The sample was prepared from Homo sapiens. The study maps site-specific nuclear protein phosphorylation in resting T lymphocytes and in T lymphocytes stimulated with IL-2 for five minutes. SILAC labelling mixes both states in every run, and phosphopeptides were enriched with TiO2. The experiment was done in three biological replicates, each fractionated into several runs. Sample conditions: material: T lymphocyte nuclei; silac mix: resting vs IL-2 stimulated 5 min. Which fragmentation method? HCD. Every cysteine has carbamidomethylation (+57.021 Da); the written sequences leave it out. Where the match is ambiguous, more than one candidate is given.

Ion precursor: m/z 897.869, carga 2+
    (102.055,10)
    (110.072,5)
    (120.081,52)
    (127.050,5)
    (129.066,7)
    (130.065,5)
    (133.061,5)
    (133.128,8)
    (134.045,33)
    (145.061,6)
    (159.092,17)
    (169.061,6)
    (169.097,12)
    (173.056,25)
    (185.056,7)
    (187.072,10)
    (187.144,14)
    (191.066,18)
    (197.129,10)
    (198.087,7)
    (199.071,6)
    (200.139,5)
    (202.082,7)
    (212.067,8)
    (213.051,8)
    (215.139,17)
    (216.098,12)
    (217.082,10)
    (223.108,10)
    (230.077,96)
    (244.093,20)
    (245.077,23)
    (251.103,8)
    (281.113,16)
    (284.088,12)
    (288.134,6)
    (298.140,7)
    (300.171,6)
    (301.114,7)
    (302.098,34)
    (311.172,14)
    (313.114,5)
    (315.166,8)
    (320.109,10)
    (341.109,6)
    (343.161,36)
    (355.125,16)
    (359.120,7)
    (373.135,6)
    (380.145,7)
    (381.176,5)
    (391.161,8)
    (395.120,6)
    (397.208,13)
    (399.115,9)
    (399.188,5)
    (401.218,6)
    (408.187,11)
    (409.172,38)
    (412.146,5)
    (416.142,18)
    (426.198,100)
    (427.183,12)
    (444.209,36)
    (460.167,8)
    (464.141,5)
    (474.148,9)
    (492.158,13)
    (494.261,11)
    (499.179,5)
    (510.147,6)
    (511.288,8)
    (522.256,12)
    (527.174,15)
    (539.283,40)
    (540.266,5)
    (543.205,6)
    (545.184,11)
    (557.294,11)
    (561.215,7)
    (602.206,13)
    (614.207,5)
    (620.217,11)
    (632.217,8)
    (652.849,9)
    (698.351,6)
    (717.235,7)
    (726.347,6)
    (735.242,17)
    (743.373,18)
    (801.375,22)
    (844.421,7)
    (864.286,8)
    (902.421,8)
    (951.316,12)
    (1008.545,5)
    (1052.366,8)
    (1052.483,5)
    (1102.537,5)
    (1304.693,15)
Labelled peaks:
mz,ion
134.045,y1
191.066,y2
320.109,y3
492.158,y5
620.217,y6
735.242,y7
864.286,y8
951.316,y9
1052.366,y10
230.077,b2
343.161,b3
444.209,b4
557.294,b5
743.373,b6
844.421,b7
173.056,y2-H2O
302.098,y3-H2O
474.148,y5-H2O
602.206,y6-H2O
717.235,y7-H2O
212.067,b2-H2O
213.051,b2-NH3
426.198,b4-H2O
427.183,b4-NH3
539.283,b5-H2O
540.266,b5-NH3
726.347,b6-NH3
202.082,a2
315.166,a3
169.061,EG-H2O internal
187.072,EG internal
187.144,LT-CO internal
197.129,LT-H2O internal
199.071,SE-H2O internal
215.139,LT internal
216.098,N[Deamidated]Q-CO internal
217.082,SE internal
244.093,N[Deamidated]Q internal
245.077,EN[Deamidated] internal
288.134,WT internal
300.171,LW internal
301.114,N[Deamidated]QG internal
355.125,EN[Deamidated]Q-H2O internal
359.120,GDEG internal
373.135,EN[Deamidated]Q internal
401.218,TLW internal
416.142,N[Deamidated]QGD internal
460.167,SEN[Deamidated]Q internal
102.055,immonium E
159.092,immonium W
Ranked matches:
* DNLTLWTSEN[Deamidated]QGDEGD | 98%
Monoisotopic mass: 1793.7228 Da
Protein match: 14-3-3 protein beta/alpha (YWHAB, P31946)
Location: 225-240
Species: Homo sapiens
Measured neutral mass: 1793.723 Da